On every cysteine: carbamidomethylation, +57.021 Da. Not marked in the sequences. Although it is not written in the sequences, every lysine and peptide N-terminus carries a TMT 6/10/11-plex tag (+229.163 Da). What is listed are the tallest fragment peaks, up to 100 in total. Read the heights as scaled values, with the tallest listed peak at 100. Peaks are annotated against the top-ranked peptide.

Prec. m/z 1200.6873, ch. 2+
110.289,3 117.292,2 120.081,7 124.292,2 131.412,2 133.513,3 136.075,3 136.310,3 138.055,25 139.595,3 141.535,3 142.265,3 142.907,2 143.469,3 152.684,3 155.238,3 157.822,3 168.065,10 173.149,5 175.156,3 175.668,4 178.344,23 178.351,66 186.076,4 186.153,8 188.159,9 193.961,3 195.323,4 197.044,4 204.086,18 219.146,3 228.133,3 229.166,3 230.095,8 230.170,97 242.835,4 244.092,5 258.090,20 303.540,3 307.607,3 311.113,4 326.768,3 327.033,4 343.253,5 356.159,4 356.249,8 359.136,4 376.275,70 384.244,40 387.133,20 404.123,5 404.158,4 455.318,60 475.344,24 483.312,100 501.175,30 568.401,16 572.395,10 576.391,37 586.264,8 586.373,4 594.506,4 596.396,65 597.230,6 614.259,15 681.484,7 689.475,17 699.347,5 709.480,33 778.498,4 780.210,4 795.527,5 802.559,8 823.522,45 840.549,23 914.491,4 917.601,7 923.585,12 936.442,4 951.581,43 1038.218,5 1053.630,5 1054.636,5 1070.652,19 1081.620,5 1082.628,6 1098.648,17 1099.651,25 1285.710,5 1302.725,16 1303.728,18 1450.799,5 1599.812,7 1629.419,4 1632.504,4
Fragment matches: 376.275 y1; 475.344 y2; 576.391 y3; 689.475 y4; 802.559 y5; 1302.725 y9; 384.244 b2; 483.312 b3; 596.396 b4; 709.480 b5; 823.522 b6; 951.581 b7; 1098.648 b8; 1285.710 y9-NH3; 1081.620 b8-NH3; 356.249 a2; 455.318 a3; 568.401 a4; 681.484 a5; 795.527 a6; 923.585 a7; 1070.652 a8; 228.133 int LN; 230.095 int PC-CO; 244.092 int EN; 258.090 int PC; 387.133 int PCE; 404.123 int CEN; 501.175 int PCEN; 614.259 int PCENL; 120.081 Imm-F; 230.170 intact tag; 1082.628 b8-NH3 M+1; 1303.728 y9 M+1
First choice: PGVLLNQFPCENLLTVK
Confidence: 0.99
Modified residues: only the fixed ones
Molecular formula: C104[13C]8H184N24[15N]2O29S
Theoretical neutral mass: 2399.3652 Da
Bond coverage: 12 of 16
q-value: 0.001
Protein's organism: Homo sapiens

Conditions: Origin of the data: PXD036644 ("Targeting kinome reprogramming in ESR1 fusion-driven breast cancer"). The study covers Homo sapiens and Mus musculus. Sample conditions: material: patient-derived xenograft tumor; clinical group: ER-positive breast cancer; fraction: 04. The proteins were cleaved with trypsin. Acquisition: HCD on LTQ Orbitrap.